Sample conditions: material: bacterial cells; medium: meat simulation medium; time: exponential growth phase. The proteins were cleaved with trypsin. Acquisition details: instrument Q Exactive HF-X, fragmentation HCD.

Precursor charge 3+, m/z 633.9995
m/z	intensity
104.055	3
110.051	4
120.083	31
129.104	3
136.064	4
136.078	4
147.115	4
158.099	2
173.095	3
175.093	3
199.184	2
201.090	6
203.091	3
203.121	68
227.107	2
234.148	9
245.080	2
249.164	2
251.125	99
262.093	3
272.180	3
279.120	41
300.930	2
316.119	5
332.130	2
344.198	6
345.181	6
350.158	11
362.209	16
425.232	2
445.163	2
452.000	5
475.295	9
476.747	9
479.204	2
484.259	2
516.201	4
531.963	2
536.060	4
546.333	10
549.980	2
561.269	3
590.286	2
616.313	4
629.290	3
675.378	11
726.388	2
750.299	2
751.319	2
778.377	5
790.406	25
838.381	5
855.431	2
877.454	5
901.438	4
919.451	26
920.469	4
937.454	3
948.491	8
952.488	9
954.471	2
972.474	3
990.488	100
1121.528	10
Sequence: YITRDEVAPEELAHEK
Estimated confidence: 90%
Also possible: none in contention
Modified residues: none
Calculated monoisotopic mass: 1898.9374 Da
Precursor error: +20.6 ppm
Backbone bonds with an ion: 7 of 15
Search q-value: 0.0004
Protein: Elongation factor Ts (tsf, A0A1D2K631)
Location: 192-207
Taxon: Brochothrix thermosphacta
Order not shown by the fragments: Y1-E6, E11-L12, A13-E15
Peak assignments: y8++ at 476.747, y8 at 952.488, b8 at 948.491, b7 at 877.454, b6 at 778.377, y1 at 147.115, Y immonium at 136.078, y1-H2O at 129.104, a2 at 249.164, y6 at 726.388, y7 at 855.431, y4 at 484.259